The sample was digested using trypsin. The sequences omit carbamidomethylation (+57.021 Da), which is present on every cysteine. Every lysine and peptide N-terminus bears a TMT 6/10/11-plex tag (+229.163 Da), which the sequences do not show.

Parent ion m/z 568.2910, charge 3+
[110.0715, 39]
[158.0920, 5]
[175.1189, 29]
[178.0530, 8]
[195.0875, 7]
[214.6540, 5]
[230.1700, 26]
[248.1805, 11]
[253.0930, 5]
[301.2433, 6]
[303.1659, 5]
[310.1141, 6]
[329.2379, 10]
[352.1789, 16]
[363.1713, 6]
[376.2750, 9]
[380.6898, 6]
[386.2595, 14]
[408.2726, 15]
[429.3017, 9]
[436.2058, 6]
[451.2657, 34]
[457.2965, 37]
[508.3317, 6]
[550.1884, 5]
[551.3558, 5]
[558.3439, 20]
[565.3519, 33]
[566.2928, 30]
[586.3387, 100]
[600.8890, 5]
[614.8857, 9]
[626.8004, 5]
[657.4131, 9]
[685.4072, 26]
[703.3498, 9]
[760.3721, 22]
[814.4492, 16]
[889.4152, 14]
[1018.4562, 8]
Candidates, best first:
1. VGAEVEEGHDYIR	confident, 99%
Observed mass: 1701.851 Da
Residues whose order the peaks leave open: Y11-I12
Fragment matches: 175.12 y1, 451.27 y3, 566.29 y4, 703.35 y5, 352.18 y5++, 760.37 y6, 380.69 y6++, 889.42 y7, 1018.46 y8, 329.24 b1, 386.26 b2, 457.30 b3, 586.34 b4, 685.41 b5, 814.45 b6, 626.80 b10++, 158.09 y1-NH3, 436.21 y7-H2O++, 301.24 a1, 429.30 a3, 558.34 a4, 657.41 a5, 195.09 int(GH), 253.09 int(HD), 310.11 int(GHD), 110.07 imm(H), 230.17 cleaved tag